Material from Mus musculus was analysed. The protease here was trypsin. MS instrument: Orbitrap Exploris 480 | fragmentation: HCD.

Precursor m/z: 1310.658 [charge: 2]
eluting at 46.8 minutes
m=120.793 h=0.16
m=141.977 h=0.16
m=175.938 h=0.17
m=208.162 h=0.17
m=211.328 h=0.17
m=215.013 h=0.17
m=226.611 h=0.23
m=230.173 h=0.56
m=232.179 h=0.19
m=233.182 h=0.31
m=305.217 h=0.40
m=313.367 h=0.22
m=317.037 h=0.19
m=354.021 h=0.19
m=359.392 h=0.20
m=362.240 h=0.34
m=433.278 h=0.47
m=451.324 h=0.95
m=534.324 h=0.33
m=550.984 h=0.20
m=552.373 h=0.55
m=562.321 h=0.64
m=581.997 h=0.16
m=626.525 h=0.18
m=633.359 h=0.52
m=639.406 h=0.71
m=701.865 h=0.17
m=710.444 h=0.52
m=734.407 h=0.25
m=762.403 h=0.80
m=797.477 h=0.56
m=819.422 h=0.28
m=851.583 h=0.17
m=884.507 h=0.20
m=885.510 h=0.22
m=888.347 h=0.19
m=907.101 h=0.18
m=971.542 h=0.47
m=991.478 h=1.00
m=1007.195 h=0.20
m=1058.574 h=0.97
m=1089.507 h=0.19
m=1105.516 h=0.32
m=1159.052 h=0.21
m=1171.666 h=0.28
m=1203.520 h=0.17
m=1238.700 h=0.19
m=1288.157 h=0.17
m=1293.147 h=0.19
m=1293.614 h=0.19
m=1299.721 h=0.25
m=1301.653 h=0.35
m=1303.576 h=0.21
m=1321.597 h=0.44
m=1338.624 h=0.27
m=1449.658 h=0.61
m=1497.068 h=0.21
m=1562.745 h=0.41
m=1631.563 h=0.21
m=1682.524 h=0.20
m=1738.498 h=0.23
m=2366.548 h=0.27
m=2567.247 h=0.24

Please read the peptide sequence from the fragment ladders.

From precursor m/z 1310.658 and charge 2+, the neutral mass comes to 2619.301 Da.

Beginning at water plus a proton (19.018), read the y ions from the C-terminus:
y1 451.324: +432.306 = K(+304.21)
y2 552.373: +101.049 = T
y3 639.406: +87.033 = S
y4 710.444: +71.038 = A
y5 797.477: +87.033 = S
y6 884.507: +87.030 = S
y7 971.542: +87.035 = S
y8 1058.574: +87.032 = S
y9 1171.666: +113.092 = L/I
y10 1299.721: +128.055 = Q
The last y ion falls 1320.59 short of MH+, which corresponds to a gap of unknown composition

b series from the N-terminal end, starting value H+ (1.007):
b1 362.240: +361.233 = G with the terminal +304.21
b2 433.278: +71.038 = A
b3 562.321: +129.043 = E
b4 633.359: +71.038 = A
b5 762.403: +129.044 = E
b6 819.422: +57.019 = G
b8 991.478: +172.056 = maybe D + G; order not shown
b9 1105.516: +114.038 = N
b11 1321.597: +216.081 = maybe C + L/I, or D + T, or E + S; order not shown
b12 1449.658: +128.061 = Q
b13 1562.745: +113.087 = L/I

These singly charged ions give only part of the sequence: (tmtpro)-GAEAEG[172.056 Da]N[216.081 Da]QLSSSSASTK(tmtpro). L stands for leucine or isoleucine, which have the same mass.

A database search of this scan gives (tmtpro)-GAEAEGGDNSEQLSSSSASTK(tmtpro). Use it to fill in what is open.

Gap 172.056 -> GD (172.048)
Gap 216.081 -> SE (216.075)
Total: 2619.276 Da calculated, 2619.301 Da from the precursor.

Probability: 99%
What each peak is: 305.217 is tag ion, 362.240 is b1, 433.278 is b2, 451.324 is y1, 534.324 is a3, 552.373 is y2, 562.321 is b3, 633.359 is b4, 639.406 is y3, 710.444 is y4, 734.407 is a5, 762.403 is b5, 797.477 is y5, 819.422 is b6, 884.507 is y6, 885.510 is y6 M+1, 971.542 is y7, 991.478 is b8, 1058.574 is y8, 1105.516 is b9, 1171.666 is y9, 1299.721 is y10, 1301.653 is p-H2O^2, 1303.576 is b11-H2O, 1321.597 is b11, 1449.658 is b12, 1562.745 is b13